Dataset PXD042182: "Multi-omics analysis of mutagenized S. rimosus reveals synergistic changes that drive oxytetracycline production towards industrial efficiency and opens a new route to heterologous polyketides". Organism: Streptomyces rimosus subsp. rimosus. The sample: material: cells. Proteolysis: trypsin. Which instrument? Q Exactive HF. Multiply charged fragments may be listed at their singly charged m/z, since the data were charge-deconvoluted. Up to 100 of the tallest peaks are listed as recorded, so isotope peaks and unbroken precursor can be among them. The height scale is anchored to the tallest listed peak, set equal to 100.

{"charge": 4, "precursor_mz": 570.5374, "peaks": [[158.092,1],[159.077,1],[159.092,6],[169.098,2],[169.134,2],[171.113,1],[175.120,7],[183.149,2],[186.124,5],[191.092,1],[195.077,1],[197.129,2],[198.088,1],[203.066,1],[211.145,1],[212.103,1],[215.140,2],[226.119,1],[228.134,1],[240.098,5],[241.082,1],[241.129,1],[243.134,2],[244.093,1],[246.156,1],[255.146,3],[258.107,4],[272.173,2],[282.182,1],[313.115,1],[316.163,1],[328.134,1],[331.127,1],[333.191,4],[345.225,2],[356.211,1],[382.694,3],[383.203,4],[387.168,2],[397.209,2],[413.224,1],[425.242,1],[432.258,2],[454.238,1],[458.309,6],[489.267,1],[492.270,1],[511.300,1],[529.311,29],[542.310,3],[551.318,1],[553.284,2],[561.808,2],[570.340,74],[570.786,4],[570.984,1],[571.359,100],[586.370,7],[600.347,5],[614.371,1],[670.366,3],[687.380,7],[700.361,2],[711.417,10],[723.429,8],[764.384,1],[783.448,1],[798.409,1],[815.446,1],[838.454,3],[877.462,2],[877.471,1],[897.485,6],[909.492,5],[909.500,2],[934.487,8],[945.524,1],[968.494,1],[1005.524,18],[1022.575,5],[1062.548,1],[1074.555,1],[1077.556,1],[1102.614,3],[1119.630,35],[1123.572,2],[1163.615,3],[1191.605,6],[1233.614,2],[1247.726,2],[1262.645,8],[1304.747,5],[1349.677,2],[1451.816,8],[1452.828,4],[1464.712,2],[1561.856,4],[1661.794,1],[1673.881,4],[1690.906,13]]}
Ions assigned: 175.120 (y1 +R), 333.191 (y3 +AS), 432.258 (y4 +V), 529.311 (y5 +P), 600.347 (y6 +A), 687.380 (y7 +S), 815.446 (y8 +Q), 492.270 (b4), 764.384 (b7 +GSQ), 382.694 (b7(2+)), 877.462 (b8 +L), 934.487 (b9 +G), 1005.524 (b10 +A), 1191.605 (b11 +W), 1262.645 (b12 +A), 1349.677 (b13 +S), 1464.712 (b14 +D), 158.092 (y1-17), 316.163 (y3-17), 511.300 (y5-18), 798.409 (y8-17), 241.129 (b2-17), 1661.794 (b16-18), 1163.615 (a11), 313.115 (int SDQ-18), 331.127 (int SDQ), 159.092 (Imm-W)
Interpretation: TRPHGSQLGAWASDQSAPVASR
Confidence: almost certain
Mods: none; Chemical formula: C96H151N33O32; Mass error: +0.1 ppm; Backbone bonds with an ion: 15 of 21; Protein match: Pyridoxine/pyridoxamine 5'-phosphate oxidase (pdxH1, A0ABY3Z0I4); Residues: 142-163; Protein's organism: Streptomyces rimosus